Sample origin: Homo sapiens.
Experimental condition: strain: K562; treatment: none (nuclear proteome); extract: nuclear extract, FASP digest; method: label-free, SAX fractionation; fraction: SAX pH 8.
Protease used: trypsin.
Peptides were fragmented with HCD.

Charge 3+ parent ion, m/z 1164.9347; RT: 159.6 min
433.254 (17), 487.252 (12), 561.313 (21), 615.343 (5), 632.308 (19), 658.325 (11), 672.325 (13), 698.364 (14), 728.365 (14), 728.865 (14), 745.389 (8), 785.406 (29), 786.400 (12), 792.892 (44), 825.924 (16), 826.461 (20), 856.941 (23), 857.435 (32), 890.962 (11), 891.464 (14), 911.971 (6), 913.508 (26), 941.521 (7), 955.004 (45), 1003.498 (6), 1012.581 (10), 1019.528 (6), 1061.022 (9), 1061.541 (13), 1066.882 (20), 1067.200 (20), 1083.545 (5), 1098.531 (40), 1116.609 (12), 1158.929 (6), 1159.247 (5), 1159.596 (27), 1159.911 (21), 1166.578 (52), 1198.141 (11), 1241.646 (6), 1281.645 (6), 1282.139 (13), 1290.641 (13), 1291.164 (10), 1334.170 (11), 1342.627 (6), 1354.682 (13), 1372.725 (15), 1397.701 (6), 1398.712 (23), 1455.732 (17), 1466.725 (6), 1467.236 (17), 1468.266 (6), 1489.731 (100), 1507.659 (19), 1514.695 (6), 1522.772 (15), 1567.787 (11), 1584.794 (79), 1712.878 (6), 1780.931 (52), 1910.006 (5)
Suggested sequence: VPVHQHSPSEPFLEKPVPDMTQVSGPNAQLVK
Confidence: highly likely
Formula: C156H246N42O47S | Monoisotopic mass: 3491.7871 Da | Matched intensity: 57% | Backbone bonds with an ion: 14 of 31 | Protein match: Chromodomain-helicase-DNA-binding protein 7 (CHD7, Q9P2D1) | Residues: 551-582 | Taxon: Homo sapiens | Precursor neutral mass: 3491.782 Da
Peak assignments:
- b(4), 433.25
- int. EPFL, 487.25
- b(5), 561.31
- b(6), 698.36
- b(13) 2+, 728.37
- b(13) 2+ iso1, 728.87
- b(7), 785.41
- b(14) 2+, 792.89
- b(15) 2+, 856.94
- b(15) 2+ iso1, 857.44
- y(17) 2+, 890.96
- y(17) 2+ iso1, 891.46
- y(9), 913.51
- b(17) 2+, 955.00
- y(10), 1012.58
- y(19) 2+, 1019.53
- b(19) 2+, 1061.02
- b(10), 1098.53
- parent-H2O 3+, 1158.93
- parent-NH3 3+, 1159.25
- y(22) 2+, 1198.14
- b(23)-H2O 2+, 1281.65
- b(23)-NH3 2+, 1282.14
- b(23) 2+, 1290.64
- b(24) 2+, 1334.17
- y(25) 2+, 1354.68
- y(13), 1372.73
- b(13), 1455.73
- y(27) 2+, 1466.73
- y(27) 2+ iso1, 1467.24
- b(29) 2+, 1567.79
- b(14), 1584.79
- b(15), 1712.88
- y(17), 1780.93